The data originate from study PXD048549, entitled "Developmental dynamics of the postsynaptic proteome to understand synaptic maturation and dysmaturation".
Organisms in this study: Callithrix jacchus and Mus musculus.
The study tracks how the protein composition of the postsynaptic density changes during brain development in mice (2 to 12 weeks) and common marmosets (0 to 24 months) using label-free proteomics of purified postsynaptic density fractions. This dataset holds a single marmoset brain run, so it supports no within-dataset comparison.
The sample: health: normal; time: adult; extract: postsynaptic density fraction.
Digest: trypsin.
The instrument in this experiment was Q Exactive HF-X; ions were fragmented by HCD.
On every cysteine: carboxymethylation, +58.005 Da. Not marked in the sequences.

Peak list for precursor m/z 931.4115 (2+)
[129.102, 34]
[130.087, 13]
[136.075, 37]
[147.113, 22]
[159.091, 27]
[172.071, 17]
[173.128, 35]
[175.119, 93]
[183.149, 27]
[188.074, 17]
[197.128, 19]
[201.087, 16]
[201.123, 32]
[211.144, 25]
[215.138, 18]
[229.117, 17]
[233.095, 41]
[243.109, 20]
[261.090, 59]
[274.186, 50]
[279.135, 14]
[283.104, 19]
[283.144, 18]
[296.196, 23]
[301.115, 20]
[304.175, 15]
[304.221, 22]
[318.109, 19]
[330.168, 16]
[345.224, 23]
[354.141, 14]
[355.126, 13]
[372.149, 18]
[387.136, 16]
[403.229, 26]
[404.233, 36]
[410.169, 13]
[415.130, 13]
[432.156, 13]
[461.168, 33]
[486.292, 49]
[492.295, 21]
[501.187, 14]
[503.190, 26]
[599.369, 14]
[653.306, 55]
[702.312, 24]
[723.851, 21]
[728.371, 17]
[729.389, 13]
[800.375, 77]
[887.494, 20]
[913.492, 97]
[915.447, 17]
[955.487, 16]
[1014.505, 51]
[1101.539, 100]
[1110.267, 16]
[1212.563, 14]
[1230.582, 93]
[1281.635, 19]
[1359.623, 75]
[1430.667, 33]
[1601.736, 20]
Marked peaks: 175.119 = y1 | 274.186 = y2 | 345.224 = y3 | 492.295 = y4 | 653.306 = y5 | 800.375 = y6 | 1014.505 = y8 | 1101.539 = y9 | 1230.582 = y10 | 1359.623 = y11 | 1430.667 = y12 | 1601.736 = y14 | 261.090 = b2 | 318.109 = b3 | 432.156 = b4 | 503.190 = b5 | 1212.563 = y10-18 | 415.130 = b4-17 | 233.095 = a2 | 172.071 = int(GN) | 197.128 = int(TL-18) | 201.087 = int(AE) | 215.138 = int(TL) | 243.109 = int(GNA) | 283.104 = int(EGN-18) | 301.115 = int(EGN) | 372.149 = int(EGNA)
Rank 1: MEGNAEESTLFCFAVR (0.99)
Chemical formula: C79H120N20O28S2; Backbone bonds with an ion: 13 of 15; Residues whose order the peaks leave open: M1-E2, T9-L10